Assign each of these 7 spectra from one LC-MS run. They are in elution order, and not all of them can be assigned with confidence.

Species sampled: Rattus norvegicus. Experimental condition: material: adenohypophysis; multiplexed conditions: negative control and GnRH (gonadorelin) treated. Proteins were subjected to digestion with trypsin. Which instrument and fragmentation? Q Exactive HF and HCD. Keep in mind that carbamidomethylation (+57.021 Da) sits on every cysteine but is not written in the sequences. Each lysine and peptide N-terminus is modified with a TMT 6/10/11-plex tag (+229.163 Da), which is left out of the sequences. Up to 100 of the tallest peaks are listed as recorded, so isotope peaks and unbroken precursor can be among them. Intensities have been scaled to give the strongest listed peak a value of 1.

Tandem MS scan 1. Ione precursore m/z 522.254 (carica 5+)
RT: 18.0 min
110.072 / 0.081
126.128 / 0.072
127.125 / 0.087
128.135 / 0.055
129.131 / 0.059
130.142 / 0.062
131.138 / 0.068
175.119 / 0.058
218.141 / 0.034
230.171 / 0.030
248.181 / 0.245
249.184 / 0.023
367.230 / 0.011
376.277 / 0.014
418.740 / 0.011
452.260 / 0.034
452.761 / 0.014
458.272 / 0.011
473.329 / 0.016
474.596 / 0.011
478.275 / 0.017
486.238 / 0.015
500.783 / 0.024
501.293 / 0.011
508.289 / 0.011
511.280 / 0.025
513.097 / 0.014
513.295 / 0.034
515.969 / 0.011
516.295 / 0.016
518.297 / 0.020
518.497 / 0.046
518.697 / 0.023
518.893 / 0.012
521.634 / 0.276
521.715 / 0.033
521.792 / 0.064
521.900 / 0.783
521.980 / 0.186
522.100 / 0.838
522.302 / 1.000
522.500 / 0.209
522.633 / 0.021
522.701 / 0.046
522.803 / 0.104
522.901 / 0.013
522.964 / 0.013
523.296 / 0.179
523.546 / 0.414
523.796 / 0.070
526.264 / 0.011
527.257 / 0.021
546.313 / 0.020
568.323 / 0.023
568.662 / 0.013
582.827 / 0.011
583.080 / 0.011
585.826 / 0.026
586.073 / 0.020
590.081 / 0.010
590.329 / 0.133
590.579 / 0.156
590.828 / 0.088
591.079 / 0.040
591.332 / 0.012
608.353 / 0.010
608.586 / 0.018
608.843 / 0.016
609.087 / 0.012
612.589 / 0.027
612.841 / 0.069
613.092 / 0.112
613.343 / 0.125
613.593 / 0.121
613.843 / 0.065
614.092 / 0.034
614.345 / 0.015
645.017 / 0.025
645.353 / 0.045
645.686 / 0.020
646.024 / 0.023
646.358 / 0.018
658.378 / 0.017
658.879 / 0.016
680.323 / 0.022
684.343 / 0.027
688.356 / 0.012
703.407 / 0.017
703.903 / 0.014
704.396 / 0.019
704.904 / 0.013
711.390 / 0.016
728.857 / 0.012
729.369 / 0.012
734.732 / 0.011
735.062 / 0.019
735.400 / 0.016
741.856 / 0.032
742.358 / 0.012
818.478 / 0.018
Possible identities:
1) LM[+15.9949]DHGQSHPDDKDMYSTR, uncertain
Interpreted peaks: {"127.125": "tag reporter", "110.072": "H immonium", "126.128": "tag reporter", "131.138": "tag reporter", "130.142": "tag reporter", "129.131": "tag reporter", "175.119": "y1", "128.135": "tag reporter", "230.171": "whole tag", "680.323": "y9++", "735.400": "b5-CH4SO", "486.238": "y10+++", "728.857": "y10++", "526.264": "y4"}

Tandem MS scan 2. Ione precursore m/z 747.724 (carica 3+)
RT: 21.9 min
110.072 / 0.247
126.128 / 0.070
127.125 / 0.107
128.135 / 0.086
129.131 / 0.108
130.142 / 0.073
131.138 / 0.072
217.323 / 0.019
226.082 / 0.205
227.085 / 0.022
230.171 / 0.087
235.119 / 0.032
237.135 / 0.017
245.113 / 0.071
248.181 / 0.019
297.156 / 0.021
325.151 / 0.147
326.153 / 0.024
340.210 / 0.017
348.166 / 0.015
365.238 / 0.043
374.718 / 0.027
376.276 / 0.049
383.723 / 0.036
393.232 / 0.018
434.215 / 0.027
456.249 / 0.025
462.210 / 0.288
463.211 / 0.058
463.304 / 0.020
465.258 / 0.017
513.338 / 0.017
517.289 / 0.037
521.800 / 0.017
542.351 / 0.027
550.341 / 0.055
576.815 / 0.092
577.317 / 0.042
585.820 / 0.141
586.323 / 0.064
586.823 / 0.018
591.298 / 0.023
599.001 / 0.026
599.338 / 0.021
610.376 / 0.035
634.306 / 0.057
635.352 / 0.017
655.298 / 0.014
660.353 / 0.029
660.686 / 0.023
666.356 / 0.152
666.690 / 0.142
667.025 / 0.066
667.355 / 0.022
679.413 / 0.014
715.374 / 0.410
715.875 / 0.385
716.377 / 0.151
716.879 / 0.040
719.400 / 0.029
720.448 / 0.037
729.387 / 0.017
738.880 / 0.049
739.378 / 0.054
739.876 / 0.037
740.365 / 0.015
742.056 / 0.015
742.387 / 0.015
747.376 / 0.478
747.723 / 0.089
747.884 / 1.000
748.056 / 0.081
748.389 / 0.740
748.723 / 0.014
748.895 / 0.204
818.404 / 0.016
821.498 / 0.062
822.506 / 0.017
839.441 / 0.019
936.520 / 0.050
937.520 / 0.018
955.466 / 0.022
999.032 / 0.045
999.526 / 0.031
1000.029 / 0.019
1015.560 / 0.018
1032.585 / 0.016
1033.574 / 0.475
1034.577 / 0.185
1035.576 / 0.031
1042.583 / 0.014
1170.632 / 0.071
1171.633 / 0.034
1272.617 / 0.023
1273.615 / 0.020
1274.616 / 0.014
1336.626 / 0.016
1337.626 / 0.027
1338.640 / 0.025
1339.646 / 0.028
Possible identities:
1) ALQHSYLHKEESDPE, secure
Molecular formula: C93[13C]8H155N23[15N]2O32
Matched intensity: 16%
Interpreted peaks: {"110.072": "H immonium", "129.131": "tag reporter", "127.125": "tag reporter", "747.723": "prec+++", "230.171": "whole tag", "128.135": "tag reporter", "748.056": "prec+++ isotope", "130.142": "tag reporter", "131.138": "tag reporter", "245.113": "y2", "126.128": "tag reporter", "999.032": "b13++", "383.723": "b5++", "999.526": "b13++ isotope", "542.351": "b3", "374.718": "b5-H2O++", "456.249": "b6-H2O++", "1000.029": "b13++ 2nd isotope", "465.258": "b6++", "521.800": "b7++", "340.210": "b4++", "679.413": "b4", "1042.583": "b7"}

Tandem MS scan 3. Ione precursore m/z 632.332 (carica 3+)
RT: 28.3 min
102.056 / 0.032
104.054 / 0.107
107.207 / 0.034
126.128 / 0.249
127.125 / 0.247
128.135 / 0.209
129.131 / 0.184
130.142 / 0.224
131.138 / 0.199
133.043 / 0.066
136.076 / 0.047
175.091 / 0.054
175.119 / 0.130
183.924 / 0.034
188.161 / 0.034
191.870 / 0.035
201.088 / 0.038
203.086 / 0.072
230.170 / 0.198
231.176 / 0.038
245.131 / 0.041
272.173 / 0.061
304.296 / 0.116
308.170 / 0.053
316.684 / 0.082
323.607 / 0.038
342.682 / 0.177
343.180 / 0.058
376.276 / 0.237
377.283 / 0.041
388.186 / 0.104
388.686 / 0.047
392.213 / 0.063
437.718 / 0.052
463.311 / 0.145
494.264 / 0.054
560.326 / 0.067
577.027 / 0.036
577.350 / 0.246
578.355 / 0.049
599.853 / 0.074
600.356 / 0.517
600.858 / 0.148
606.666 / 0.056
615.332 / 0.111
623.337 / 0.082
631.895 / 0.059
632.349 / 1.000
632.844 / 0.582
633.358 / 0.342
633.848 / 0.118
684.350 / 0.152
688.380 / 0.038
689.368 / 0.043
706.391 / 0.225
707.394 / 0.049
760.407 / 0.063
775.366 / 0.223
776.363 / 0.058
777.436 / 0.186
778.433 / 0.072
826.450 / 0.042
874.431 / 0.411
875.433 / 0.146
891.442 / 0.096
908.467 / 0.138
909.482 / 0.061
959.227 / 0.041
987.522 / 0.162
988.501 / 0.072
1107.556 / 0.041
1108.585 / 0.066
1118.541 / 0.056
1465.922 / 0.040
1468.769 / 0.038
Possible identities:
1) EQQCVIMAENSK, secure
Molecular formula: C73[13C]8H137N19[15N]2O26S2
Matched intensity: 50%
Interpreted peaks: {"874.431": "b5", "126.128": "tag reporter", "127.125": "tag reporter", "577.350": "y3", "376.276": "y1", "706.391": "y4", "130.142": "tag reporter", "775.366": "b4", "128.135": "tag reporter", "131.138": "tag reporter", "230.170": "whole tag", "777.436": "y5", "129.131": "tag reporter", "987.522": "b6", "875.433": "b5 isotope", "463.311": "y2", "908.467": "y6", "615.332": "b3", "104.054": "M immonium", "891.442": "y6-NH3", "778.433": "y5 isotope", "203.086": "int(MA)", "560.326": "y3-NH3", "133.043": "C(cam) immonium", "760.407": "y5-NH3", "776.363": "b4 isotope", "1118.541": "b7", "175.091": "int(MA-CO)", "578.355": "y3 isotope", "707.394": "y4 isotope", "689.368": "y4-NH3", "245.131": "int(IM)", "231.176": "whole tag isotope", "201.088": "int(AE)", "688.380": "y4-H2O", "102.056": "E immonium"}

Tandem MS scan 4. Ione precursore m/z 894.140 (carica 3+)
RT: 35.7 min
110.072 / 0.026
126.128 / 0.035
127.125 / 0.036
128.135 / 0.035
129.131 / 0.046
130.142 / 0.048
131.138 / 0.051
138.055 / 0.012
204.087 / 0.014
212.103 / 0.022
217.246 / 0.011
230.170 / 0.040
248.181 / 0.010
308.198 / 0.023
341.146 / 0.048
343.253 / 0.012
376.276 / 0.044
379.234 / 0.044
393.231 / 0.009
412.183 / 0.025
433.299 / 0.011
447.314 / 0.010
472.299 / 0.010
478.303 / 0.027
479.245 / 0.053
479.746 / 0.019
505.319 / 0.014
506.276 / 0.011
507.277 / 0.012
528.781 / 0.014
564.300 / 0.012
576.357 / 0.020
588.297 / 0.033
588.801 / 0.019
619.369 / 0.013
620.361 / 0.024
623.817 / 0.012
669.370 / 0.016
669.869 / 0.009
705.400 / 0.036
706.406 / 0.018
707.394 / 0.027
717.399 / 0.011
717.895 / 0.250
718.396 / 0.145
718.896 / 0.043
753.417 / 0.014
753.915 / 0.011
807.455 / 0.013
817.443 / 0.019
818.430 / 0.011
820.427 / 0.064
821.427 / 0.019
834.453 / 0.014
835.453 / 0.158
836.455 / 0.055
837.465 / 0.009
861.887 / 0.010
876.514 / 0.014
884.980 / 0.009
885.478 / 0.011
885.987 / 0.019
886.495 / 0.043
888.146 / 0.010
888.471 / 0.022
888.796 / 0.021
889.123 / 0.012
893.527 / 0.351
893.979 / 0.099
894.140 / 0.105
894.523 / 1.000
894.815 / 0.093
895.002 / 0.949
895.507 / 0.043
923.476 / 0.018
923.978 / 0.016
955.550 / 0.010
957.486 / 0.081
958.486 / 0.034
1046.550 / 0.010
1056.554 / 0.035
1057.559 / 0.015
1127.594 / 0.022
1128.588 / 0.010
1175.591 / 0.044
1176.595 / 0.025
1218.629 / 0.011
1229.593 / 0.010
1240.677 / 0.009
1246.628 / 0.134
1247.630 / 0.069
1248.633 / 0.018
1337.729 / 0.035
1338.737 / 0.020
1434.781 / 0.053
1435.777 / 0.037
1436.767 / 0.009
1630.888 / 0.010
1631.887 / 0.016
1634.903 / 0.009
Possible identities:
1) YNLSQPNEAPPLAVHDEAEK, secure
Molecular formula: C113[13C]8H188N28[15N]2O38
Matched intensity: 46%
Interpreted peaks: {"717.895": "y11++", "835.453": "b5", "718.396": "y11++ isotope", "1246.628": "b9", "894.140": "prec+++", "957.486": "y6", "1247.630": "b9 isotope", "820.427": "y5", "836.455": "b5 isotope", "479.245": "y6++", "1434.781": "y11", "131.138": "tag reporter", "341.146": "int(PNE)", "130.142": "tag reporter", "129.131": "tag reporter", "379.234": "int(APPL)", "1175.591": "b8", "376.276": "y1", "718.896": "y11++ 2nd isotope", "230.170": "whole tag", "1435.777": "y11 isotope", "705.400": "y4", "127.125": "tag reporter", "128.135": "tag reporter", "1337.729": "y10", "1056.554": "y7", "126.128": "tag reporter", "958.486": "y6 isotope", "707.394": "b4", "478.303": "int(PPLAV)", "110.072": "H immonium", "412.183": "int(PNEA)", "1176.595": "b8 isotope", "620.361": "b3", "308.198": "int(PPL)", "212.103": "int(PN)", "1127.594": "y8", "888.471": "prec-NH3+++", "1338.737": "y10 isotope", "576.357": "y3", "821.427": "y5 isotope", "479.746": "y6++ isotope", "817.443": "b5-H2O", "1248.633": "b9 2nd isotope", "706.406": "y4 isotope", "923.476": "y15++", "923.978": "y15++ isotope", "669.370": "y10++", "1057.559": "y7 isotope", "753.417": "y12++", "505.319": "y2", "528.781": "y7++", "807.455": "a5", "507.277": "b2", "564.300": "y8++", "753.915": "y12++ isotope", "1218.629": "a9", "818.430": "b5-NH3", "1046.550": "b7", "1128.588": "y8 isotope", "1229.593": "b9-NH3", "669.869": "y10++ isotope", "1240.677": "y9", "393.231": "b1", "837.465": "b5 2nd isotope"}

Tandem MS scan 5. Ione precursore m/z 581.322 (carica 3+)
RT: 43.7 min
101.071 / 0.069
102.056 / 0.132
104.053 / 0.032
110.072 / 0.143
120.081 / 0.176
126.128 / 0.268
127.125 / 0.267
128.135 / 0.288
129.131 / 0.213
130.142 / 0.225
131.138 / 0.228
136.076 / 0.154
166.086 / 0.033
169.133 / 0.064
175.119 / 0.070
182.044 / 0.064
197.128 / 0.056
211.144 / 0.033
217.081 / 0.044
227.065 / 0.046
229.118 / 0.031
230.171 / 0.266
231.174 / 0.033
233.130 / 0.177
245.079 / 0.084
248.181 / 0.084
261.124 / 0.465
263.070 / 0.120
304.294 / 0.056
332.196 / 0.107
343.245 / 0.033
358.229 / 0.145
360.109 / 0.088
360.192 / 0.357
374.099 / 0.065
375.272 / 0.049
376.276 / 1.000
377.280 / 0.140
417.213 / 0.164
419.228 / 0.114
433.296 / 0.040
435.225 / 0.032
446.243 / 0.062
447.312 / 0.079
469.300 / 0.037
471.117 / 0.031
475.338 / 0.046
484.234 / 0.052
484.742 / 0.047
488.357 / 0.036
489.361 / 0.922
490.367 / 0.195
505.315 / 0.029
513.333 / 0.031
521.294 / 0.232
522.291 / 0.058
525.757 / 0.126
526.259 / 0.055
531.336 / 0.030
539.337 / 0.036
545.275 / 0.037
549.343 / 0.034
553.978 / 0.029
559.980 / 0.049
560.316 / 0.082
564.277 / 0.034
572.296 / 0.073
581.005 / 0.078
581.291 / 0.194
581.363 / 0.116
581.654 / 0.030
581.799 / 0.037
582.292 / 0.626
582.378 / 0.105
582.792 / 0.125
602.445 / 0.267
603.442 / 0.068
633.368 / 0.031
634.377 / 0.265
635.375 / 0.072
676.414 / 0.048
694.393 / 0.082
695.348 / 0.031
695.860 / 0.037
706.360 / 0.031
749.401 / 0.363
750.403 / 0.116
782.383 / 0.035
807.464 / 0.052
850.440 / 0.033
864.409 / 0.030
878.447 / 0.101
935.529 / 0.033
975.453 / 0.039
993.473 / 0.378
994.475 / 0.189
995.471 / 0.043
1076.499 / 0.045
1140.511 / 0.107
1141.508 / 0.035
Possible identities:
1) QYLDEDM[+15.9949]LLK, secure
Molecular formula: C72[13C]8H130N14[15N]2O24S
Matched intensity: 56%
Interpreted peaks: {"376.276": "y1", "489.361": "y2", "993.473": "b6", "749.401": "b4", "128.135": "tag reporter", "126.128": "tag reporter", "127.125": "tag reporter", "602.445": "y3", "230.171": "whole tag", "634.377": "b3", "521.294": "b2", "131.138": "tag reporter", "130.142": "tag reporter", "129.131": "tag reporter", "490.367": "y2 isotope", "994.475": "b6 isotope", "136.076": "Y immonium", "358.229": "b1", "377.280": "y1 isotope", "102.056": "E immonium", "263.070": "int(DM[+15.9949])", "750.403": "b4 isotope", "1140.511": "b7", "878.447": "b5", "245.079": "int(DE)", "635.375": "b3 isotope", "101.071": "Q immonium", "227.065": "int(DE-H2O)", "217.081": "int(DE-CO)", "995.471": "b6 2nd isotope", "1141.508": "b7 isotope", "231.174": "whole tag isotope", "104.053": "M immonium", "229.118": "int(LD)"}

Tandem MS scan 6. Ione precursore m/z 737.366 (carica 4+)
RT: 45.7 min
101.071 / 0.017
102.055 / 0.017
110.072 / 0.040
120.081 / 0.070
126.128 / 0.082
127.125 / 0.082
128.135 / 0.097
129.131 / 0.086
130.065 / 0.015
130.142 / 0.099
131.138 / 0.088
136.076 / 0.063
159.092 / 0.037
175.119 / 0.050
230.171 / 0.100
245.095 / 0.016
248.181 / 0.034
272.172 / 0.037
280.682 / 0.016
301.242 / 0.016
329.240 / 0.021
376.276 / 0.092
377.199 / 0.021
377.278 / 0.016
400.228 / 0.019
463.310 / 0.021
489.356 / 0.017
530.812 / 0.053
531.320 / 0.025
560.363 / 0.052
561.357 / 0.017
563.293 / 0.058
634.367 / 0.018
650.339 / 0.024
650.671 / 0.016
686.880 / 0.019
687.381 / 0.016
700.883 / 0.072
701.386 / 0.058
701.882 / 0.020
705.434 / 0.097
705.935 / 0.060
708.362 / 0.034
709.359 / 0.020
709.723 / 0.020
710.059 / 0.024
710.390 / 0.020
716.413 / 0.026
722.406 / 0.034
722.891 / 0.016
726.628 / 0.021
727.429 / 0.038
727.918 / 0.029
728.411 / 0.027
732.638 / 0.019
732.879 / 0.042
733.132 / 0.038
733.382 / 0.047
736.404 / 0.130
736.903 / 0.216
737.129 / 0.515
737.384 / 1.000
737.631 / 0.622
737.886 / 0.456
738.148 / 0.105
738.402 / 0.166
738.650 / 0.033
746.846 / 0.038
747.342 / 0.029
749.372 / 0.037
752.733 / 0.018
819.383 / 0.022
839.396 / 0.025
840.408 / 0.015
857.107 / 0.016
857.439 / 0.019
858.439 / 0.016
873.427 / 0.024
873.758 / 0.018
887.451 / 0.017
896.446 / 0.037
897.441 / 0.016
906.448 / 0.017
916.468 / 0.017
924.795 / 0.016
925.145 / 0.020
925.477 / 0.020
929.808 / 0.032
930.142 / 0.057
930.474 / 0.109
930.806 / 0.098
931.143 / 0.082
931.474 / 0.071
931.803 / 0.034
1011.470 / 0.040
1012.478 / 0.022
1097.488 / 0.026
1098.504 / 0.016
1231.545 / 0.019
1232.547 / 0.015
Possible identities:
1) GTWEKPGGEAPM[+15.9949]GYDFWYQPR, secure
Molecular formula: C131[13C]8H194N30[15N]2O37S
Matched intensity: 21%
Interpreted peaks: {"230.171": "whole tag", "130.142": "tag reporter", "128.135": "tag reporter", "131.138": "tag reporter", "129.131": "tag reporter", "126.128": "tag reporter", "127.125": "tag reporter", "700.883": "b9++", "120.081": "F immonium", "136.076": "Y immonium", "701.386": "b9++ isotope", "563.293": "y4", "530.812": "b5++", "175.119": "y1", "1011.470": "y7", "749.372": "y5", "896.446": "y6", "272.172": "y2", "159.092": "W immonium", "1012.478": "y7 isotope", "701.882": "b9++ 2nd isotope", "1231.545": "y9", "400.228": "y3", "101.071": "Q immonium", "102.055": "E immonium", "1232.547": "y9 isotope"}

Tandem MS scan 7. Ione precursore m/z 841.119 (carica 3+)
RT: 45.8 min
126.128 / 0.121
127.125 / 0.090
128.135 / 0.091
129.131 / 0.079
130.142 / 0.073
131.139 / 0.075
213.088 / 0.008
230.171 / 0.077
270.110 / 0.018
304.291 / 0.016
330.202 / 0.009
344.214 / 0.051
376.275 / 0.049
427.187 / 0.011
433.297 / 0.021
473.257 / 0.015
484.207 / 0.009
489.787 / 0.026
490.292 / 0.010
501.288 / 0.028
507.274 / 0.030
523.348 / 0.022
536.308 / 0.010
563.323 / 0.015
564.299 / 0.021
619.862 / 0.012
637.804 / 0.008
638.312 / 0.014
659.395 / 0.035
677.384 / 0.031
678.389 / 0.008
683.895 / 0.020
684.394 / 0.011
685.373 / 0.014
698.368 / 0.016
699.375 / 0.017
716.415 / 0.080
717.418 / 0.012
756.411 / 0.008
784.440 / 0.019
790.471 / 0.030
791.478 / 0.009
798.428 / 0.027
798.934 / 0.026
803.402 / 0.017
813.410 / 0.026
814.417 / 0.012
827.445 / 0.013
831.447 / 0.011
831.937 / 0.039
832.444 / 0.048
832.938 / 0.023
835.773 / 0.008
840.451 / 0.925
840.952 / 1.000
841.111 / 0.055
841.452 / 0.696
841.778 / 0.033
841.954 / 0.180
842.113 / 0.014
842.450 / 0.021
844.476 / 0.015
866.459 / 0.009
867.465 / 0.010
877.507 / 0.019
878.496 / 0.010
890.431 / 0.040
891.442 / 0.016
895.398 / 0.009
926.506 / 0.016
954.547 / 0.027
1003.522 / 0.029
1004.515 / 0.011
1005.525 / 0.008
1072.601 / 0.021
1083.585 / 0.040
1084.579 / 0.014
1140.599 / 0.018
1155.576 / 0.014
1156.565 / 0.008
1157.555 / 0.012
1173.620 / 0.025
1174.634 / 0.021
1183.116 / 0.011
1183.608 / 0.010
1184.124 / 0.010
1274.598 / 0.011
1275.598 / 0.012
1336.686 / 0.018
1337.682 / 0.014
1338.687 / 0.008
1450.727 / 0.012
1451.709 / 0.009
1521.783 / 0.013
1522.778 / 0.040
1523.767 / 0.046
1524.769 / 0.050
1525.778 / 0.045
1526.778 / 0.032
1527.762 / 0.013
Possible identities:
1) FKEDFLQGGDIGGYCK, secure
Molecular formula: C106[13C]12H180N23[15N]3O32S
Matched intensity: 17%
Interpreted peaks: {"126.128": "tag reporter", "128.135": "tag reporter", "127.125": "tag reporter", "129.131": "tag reporter", "230.171": "whole tag", "131.139": "tag reporter", "130.142": "tag reporter", "376.275": "y1", "798.428": "b10++", "798.934": "b10++ isotope", "489.787": "b4++", "813.410": "y5", "683.895": "b7++", "699.375": "y3", "926.506": "y6", "563.323": "b5++", "1155.576": "y9", "619.862": "b6++", "814.417": "y5 isotope", "684.394": "b7++ isotope", "536.308": "y2", "490.292": "b4++ isotope"}
Likely also present: GDVPSVGLEGPDVDLQGPEGK, charge 3, m/z 841.79; its peaks: y2 433.297, b3 501.288, y4 659.395, b5 685.373, y5 716.415, b6 784.440, y6 844.476, b8 954.547, b9 1083.585